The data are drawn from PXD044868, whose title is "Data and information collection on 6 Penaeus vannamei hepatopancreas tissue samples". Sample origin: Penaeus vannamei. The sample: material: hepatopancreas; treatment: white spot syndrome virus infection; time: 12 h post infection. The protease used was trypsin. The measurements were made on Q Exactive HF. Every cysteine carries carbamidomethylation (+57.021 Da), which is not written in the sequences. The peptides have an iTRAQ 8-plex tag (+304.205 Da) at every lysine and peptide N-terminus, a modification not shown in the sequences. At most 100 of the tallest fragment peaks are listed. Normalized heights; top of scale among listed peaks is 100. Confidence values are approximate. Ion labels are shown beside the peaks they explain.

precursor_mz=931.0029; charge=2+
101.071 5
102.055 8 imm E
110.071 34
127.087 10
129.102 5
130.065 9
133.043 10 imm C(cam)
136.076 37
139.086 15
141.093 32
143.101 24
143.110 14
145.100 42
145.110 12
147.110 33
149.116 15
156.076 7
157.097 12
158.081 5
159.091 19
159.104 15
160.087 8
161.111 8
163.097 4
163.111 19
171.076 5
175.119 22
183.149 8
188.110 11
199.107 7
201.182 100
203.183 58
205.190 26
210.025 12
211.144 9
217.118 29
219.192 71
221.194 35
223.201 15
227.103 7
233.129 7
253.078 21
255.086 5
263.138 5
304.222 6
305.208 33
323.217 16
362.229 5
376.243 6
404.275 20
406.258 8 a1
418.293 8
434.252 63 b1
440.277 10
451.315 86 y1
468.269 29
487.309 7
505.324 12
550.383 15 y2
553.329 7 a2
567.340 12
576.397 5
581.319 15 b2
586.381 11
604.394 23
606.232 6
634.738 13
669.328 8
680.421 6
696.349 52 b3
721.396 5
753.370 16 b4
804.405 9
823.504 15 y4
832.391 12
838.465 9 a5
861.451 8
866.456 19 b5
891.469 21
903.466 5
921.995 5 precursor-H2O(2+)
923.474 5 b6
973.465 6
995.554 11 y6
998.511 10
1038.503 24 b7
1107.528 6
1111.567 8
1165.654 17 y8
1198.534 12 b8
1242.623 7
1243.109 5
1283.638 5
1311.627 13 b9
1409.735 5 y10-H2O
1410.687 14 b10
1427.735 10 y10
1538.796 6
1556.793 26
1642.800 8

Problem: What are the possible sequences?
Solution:
#1 EFN(+0.98)GLGDCLVK: 99%

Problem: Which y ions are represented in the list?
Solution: y1, y2, y4, y6, y8 and y10.